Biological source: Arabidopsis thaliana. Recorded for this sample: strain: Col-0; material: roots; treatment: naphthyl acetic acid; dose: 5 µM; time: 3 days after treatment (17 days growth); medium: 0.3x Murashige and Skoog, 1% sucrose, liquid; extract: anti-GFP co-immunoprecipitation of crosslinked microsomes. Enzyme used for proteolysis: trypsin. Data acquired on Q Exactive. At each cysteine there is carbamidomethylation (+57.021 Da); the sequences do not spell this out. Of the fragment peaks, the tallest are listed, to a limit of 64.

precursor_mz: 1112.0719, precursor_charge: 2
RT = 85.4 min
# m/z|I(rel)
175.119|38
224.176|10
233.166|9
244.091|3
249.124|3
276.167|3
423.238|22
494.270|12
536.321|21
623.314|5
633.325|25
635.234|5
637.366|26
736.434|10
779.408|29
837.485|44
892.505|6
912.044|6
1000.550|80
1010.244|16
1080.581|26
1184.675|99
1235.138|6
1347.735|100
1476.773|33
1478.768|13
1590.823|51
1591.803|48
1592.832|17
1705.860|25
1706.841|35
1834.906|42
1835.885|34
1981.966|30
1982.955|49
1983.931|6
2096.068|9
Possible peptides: {"KLFEDNEYALYTVTLFTR": "99%"}
Formula: C104H155N23O31; Mass error: +1.5 ppm; Share of listed intensity explained: 71%; Measured neutral mass: 2222.129 Da
Fragment annotation:
175.119: y1+
224.176: b2-H2O+
249.124: internal FT
276.167: y2+
423.238: y3+
536.321: y4+
633.325: b5+
637.366: y5+
736.434: y6+
837.485: y7+
1000.550: y8+
1184.675: y10+
1347.735: y11+
1476.773: y12+
1590.823: y13+
1705.860: y14+
1834.906: y15+
1981.966: y16+
1982.955: y16+ isotope